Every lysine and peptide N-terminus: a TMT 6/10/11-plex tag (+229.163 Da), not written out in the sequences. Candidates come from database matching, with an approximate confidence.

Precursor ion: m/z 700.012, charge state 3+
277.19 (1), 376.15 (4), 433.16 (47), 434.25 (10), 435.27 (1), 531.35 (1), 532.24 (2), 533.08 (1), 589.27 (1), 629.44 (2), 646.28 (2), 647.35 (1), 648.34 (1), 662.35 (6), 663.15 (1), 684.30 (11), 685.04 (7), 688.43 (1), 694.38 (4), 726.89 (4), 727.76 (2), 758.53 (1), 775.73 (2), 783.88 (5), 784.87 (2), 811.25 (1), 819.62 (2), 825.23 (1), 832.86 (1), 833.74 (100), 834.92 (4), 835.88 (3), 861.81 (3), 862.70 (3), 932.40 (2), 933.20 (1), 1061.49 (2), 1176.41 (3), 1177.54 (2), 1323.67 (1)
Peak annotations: {"376.15": "y1 +K", "433.16": "y2 +G", "532.24": "y3 +V", "646.28": "y4 +N", "1061.49": "b7", "1176.41": "b8 +D", "662.35": "b9++ +F", "726.89": "b10++ +E", "783.88": "b11++ +N", "833.74": "b12++ +V", "861.81": "b13++ +G", "434.25": "y2 isotope", "1177.54": "b8 isotope"}
Proposed sequence: IESDEEEDFENVGK - very high, 99%
Formula: C84[13C]8H142N18[15N]2O35 | Calculated monoisotopic mass: 2097.0156 Da | Cleavages seen: 7 of 13 | Species: Homo sapiens | Neutral mass: 2097.014 Da | Order not fixed by the main ion series: I1-E7

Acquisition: The sample under study is from Homo sapiens. The sample: material: nuclear lysate; extract: streptavidin enrichment of biotin-tagged chromatin proteins. Proteolytic enzyme: trypsin. Which instrument and fragmentation? LTQ Orbitrap and CID. Expect fragment mass errors of up to 0.5 m/z.